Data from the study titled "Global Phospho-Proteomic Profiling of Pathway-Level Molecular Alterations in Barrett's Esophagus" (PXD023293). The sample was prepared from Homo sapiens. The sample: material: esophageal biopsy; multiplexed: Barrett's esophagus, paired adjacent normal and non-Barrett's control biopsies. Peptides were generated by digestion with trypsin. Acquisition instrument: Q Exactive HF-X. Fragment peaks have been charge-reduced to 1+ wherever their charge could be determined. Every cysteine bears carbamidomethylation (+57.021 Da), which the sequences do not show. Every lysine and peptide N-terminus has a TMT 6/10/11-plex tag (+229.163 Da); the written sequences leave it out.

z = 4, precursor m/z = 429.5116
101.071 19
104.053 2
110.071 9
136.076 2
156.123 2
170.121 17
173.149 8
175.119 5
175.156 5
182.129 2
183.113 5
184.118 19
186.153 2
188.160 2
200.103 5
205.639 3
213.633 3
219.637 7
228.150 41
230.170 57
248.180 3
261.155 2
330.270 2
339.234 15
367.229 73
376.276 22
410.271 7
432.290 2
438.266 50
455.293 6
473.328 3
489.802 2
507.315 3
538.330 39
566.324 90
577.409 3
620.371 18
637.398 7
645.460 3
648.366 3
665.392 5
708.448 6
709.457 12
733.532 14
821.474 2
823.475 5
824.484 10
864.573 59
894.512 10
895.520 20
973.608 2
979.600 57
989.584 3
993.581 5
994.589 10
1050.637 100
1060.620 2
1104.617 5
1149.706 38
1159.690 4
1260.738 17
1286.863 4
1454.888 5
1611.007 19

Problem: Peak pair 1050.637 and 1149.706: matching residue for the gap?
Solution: Gap: 99.069 | Match: valine (V) | Residue mass: 99.068

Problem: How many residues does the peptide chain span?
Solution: Residue count: 9.

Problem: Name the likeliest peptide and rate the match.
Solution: HAQVADMKK
Conf.: near certain, 99%

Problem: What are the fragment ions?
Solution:
* 101.07 = Q immonium
* 104.05 = M immonium
* 110.07 = H immonium
* 184.12 = b1²⁺
* 200.10 = internal AQ
* 219.64 = b2²⁺
* 230.17 = whole tag
* 339.23 = a1
* 367.23 = b1
* 376.28 = y1
* 410.27 = a2
* 438.27 = b2
* 538.33 = a3
* 566.32 = b3
* 637.40 = a4
* 648.37 = b4-NH3
* 665.39 = b4
* 733.53 = y2
* 864.57 = y3
* 979.60 = y4
* 1050.64 = y5
* 1149.71 = y6
* 1260.74 = y7-NH3

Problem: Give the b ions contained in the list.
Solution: b1, b2, b3 and b4.

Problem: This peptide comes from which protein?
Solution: Myosin-9 (MYH9, P35579), residues 1363 to 1371.

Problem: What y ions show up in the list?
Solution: y1, y2, y3, y4, y5 and y6.

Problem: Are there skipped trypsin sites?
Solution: 1 skipped, after K8.